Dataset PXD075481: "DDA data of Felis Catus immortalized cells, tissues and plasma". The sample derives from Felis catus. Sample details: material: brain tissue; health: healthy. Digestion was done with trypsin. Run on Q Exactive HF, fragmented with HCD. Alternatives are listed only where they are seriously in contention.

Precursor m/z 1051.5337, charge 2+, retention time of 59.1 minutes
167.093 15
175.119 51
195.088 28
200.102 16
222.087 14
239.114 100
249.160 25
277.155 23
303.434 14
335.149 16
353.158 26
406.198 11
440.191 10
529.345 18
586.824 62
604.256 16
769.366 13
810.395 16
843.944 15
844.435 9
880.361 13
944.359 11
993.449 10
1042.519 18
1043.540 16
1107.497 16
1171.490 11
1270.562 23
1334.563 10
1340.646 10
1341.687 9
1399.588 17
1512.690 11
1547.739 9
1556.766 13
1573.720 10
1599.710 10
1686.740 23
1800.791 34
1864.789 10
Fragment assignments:
175.119,y1+
200.102,b2+
529.345,y4+
586.824,y10++
843.944,y16++
1042.519,precursor-H2O++
1341.687,y12-NH3+
1556.766,y15-NH3+
1573.720,b16+
Peptide: AQSELSGAADEASRAEIQIR
Probability: 90%
Not ruled out: none found
Mods: none; Elemental formula: C85H144N28O34; Cleavages seen: 5 of 19